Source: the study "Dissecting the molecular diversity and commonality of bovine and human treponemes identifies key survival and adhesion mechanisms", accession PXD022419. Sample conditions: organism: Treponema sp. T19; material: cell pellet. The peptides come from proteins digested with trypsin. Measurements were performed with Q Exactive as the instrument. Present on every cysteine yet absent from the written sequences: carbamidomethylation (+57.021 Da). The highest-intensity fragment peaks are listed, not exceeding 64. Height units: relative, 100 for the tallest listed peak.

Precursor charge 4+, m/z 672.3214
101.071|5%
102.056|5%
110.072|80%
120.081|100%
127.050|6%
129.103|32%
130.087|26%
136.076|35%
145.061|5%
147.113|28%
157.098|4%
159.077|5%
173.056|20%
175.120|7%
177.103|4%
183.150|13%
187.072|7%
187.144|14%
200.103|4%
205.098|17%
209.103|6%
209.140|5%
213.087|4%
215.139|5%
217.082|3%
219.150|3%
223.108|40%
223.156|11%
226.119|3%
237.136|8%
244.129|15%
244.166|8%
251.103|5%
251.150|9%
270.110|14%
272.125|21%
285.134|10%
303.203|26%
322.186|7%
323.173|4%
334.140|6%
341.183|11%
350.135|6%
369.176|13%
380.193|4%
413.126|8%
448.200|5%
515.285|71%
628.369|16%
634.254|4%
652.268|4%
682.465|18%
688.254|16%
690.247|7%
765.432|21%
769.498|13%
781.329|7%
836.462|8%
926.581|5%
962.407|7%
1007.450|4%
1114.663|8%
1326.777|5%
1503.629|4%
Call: DGVFGEYFHVNDADGNLAHIPDGVK, probability 90%
Intensity explained: 73%
Bond coverage: 8 of 24
Source protein: NADP-dependent alcohol dehydrogenase (HMPREF9195_02200, A0AA87TDY3)
Assignments:
101.071|5% (?)
102.056|5% (imm E)
110.072|80% (imm H)
120.081|100% (imm F)
127.050|6% (?)
129.103|32% (y(1)-H2O)
130.087|26% (y(1)-NH3)
136.076|35% (imm Y)
145.061|5% (a(2))
147.113|28% (y(1))
157.098|4% (GV internal)
159.077|5% (GE-CO internal)
173.056|20% (b(2))
175.120|7% (?)
177.103|4% (FG-CO internal)
183.150|13% (?)
187.072|7% (GE internal)
187.144|14% (?)
200.103|4% (?)
205.098|17% (FG internal)
209.103|6% (AH internal)
209.140|5% (HV-CO internal)
213.087|4% (PD internal)
215.139|5% (?)
217.082|3% (?)
219.150|3% (?)
223.108|40% (?)
223.156|11% (HI-CO internal)
226.119|3% (?)
237.136|8% (HV internal)
244.129|15% (a(3))
244.166|8% (?)
251.103|5% (?)
251.150|9% (HI internal)
270.110|14% (PDG internal)
272.125|21% (b(3))
285.134|10% (FH internal)
303.203|26% (y(3))
322.186|7% (LAH internal)
323.173|4% (?)
334.140|6% (FGE internal)
341.183|11% (?)
350.135|6% (GEY internal)
369.176|13% (PDGV internal)
380.193|4% (?)
413.126|8% (?)
448.200|5% (YFH internal)
515.285|71% (y(5))
628.369|16% (y(6))
634.254|4% (?)
652.268|4% (?)
682.465|18% (?)
688.254|16% (?)
690.247|7% (?)
765.432|21% (y(7))
769.498|13% (?)
781.329|7% (?)
836.462|8% (y(8))
926.581|5% (?)
962.407|7% (?)
1007.450|4% (?)
1114.663|8% (?)
1326.777|5% (?)
1503.629|4% (?)